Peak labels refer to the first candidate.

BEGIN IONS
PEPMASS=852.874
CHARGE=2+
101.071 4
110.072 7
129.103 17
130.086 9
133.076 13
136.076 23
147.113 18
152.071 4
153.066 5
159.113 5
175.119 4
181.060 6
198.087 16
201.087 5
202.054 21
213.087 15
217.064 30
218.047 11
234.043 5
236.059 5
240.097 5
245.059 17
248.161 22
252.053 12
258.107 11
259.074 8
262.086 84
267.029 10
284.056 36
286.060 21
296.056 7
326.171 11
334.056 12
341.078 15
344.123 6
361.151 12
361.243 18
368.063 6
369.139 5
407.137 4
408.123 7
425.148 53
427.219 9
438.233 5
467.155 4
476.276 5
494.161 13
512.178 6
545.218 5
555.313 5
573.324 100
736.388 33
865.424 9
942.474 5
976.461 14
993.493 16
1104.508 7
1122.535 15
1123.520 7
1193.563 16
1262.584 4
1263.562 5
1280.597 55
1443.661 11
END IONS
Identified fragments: y1 at 147.11, y2 at 248.16, y3 at 361.24, y4 at 476.28, y5 at 573.32, y6 at 736.39, y7 at 865.42, y8 at 993.49, y9 at 1122.54, y10 at 1193.56, y11 at 1280.60, y12 at 1443.66, b2 at 262.09, b3 at 425.15, b4 at 512.18, y1-H2O at 129.10, y1-NH3 at 130.09, y5-H2O at 555.31, y8-NH3 at 976.46, y9-H2O at 1104.51, y11-H2O at 1262.58, y11-NH3 at 1263.56, b2-CH4SO at 198.09, b2-NH3 at 245.06, b3-CH4SO at 361.15, b3-H2O at 407.14, b3-NH3 at 408.12, int(AE) at 201.09, int(PD) at 213.09, int(EQ-H2O) at 240.10, int(EQ) at 258.11, int(PDL) at 326.17, int(PDLT) at 427.22, immonium Q at 101.07, immonium Y at 136.08
Proposed peptides:
- M(ox)NYSAEQEYPDLTK 0.99
Cleavages seen: 12 of 13
Source protein: creatine kinase (ckbb, Q8AY63)
Location: 12-25
Taxon: Danio rerio
Residues the ladder does not order: M1-N2

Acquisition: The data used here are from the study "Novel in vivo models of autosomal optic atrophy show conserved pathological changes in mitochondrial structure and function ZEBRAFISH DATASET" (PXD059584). Species: Danio rerio. 25 larval heads lysed in LYSE buffer with beads and sonication; iST kit (PreOmics) digestion; C18 nano-LC (Ultimate 3000 RSLCnano) on Q Exactive, HCD; MaxQuant label-free quantification. Sample details: material: larval heads. The proteins had been digested by trypsin. The mass spectrometer was Q Exactive. Fragment peaks have been charge-reduced to 1+ wherever their charge could be determined.